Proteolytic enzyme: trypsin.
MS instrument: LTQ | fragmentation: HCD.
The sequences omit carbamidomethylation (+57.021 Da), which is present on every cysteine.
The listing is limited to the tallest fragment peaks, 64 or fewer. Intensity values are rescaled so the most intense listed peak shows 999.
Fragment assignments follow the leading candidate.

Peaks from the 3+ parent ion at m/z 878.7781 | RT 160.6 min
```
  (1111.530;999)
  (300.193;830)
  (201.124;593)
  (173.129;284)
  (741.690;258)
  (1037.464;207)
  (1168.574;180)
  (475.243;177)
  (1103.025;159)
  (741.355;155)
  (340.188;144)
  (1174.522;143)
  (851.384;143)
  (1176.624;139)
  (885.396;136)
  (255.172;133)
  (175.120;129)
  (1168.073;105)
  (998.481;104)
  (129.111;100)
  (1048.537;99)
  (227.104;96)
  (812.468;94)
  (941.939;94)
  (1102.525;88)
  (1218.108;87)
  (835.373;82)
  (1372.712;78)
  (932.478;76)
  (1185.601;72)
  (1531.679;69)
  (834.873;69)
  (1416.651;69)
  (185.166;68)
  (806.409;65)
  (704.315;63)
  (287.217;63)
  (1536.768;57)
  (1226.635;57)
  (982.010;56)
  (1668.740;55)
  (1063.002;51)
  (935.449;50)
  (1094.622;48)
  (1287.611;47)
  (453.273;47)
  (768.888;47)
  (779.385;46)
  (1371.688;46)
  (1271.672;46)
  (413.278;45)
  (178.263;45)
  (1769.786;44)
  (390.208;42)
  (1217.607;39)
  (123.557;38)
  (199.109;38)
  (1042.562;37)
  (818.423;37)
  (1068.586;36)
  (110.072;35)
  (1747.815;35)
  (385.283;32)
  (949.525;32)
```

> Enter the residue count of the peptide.
21 residues.

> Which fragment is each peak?
y1 +R at 175.120, y3 +YH at 475.243, y5 +ND at 704.315, y6 +F at 851.384, y7 +W at 1037.464, y8 +H at 1174.522, y9 +L at 1287.611, y10 +E at 1416.651, y11 +D at 1531.679, y12 +H at 1668.740, y12++ at 834.873, y13 +T at 1769.786, y13++ at 885.396, y14++ +L at 941.939, y15++ +L at 998.481, y16++ +E at 1063.002, y17++ +P at 1111.530, y18++ +I at 1168.073, y19++ +V at 1217.607, b2 +SL at 201.124, b3 +V at 300.193, b4 +I at 413.278, y17-H2O++ at 1102.525, y17-NH3++ at 1103.025, a2 at 173.129, a4 at 385.283, PE-CO internal at 199.109, PE internal at 227.104, IPE internal at 340.188, IPEL internal at 453.273, imm(H) at 110.072, y12++ 13C at 835.373, y18++ 13C at 1168.574, y19++ 13C at 1218.108

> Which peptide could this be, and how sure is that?
SLVIPELLTHDELHWFNDYHR (confidence 99%)